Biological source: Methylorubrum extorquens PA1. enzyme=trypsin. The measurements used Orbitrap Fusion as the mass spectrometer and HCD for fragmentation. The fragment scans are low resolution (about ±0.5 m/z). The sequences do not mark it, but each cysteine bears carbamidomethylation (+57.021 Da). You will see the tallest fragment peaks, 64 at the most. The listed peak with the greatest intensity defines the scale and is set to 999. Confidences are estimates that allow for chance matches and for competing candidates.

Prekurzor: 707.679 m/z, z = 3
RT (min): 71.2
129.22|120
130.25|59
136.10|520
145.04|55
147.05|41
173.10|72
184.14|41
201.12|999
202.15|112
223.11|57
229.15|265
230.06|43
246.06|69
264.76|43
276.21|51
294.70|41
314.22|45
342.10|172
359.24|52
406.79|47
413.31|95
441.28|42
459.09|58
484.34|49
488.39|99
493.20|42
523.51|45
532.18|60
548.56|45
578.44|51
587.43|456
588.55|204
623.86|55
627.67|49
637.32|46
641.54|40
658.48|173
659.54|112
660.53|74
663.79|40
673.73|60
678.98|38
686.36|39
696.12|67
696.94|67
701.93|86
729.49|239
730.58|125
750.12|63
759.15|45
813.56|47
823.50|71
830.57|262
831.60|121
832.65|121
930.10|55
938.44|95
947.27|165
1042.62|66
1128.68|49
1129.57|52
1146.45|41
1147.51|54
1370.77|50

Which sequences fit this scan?
DIDDFKSGYSYTAAPMIVK 99%

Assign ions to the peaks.
129.22 = y1-H2O, 136.10 = imm(Y), 147.05 = y1, 201.12 = a2, 229.15 = b2, 359.24 = y3, 441.28 = b4-H2O, 459.09 = b4, 488.39 = y9-H2O(2+), 587.43 = y5, 588.55 = y5 isotope, 637.32 = b11-H2O(2+), 658.48 = y6, 701.93 = precursor-H2O(3+), 729.49 = y7, 730.58 = y7 isotope, 813.56 = y8-NH3, 830.57 = y8, 831.60 = y8 isotope, 938.44 = b17(2+), 947.27 = y17(2+), 1128.68 = b10, 1370.77 = y13-NH3

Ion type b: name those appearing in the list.
b2, b4, b10 and b17.

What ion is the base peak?
The peak at m/z 201.12 is the ion a2, which here means the first 2 residues (DI), charge 1+, minus CO.

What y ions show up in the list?
y1, y3, y5, y6, y7, y8 and y17.